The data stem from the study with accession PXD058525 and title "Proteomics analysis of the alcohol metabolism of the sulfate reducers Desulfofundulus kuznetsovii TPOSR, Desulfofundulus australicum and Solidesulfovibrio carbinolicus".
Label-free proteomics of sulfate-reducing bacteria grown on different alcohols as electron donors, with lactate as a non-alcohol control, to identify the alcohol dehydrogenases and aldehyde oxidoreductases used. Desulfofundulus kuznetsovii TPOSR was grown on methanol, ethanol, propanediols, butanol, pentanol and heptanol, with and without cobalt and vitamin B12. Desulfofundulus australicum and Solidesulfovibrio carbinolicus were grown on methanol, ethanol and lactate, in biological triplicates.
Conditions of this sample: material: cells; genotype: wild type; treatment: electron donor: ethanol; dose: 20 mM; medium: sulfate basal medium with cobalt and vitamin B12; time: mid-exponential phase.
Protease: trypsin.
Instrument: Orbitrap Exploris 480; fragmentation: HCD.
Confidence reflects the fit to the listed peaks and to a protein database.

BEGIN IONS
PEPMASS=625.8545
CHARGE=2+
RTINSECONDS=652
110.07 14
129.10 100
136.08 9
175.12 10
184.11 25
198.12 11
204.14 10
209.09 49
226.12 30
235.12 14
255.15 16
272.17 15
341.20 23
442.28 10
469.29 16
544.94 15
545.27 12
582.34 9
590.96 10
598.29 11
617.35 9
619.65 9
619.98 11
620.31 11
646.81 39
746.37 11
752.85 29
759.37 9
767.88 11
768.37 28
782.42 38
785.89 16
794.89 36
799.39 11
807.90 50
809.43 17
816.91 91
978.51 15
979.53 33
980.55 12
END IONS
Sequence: AALGRPNEAVPR, very likely, 90%
Modified residues: none
Chemical formula: C53H91N19O16
Monoisotopic mass: 1249.6891 Da
Precursor mass error: +4.3 ppm
Explained intensity: 20%
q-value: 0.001
Stretches of unproven order: A1-R5, P6-E8, A9-V10
Fragment matches: y1 175.12; y2-17 255.15; y2 272.17; y4 442.28; b5 469.29; precursor-17^2 617.35; y7 782.42; b8 809.43; y9-17 978.51; b10 979.53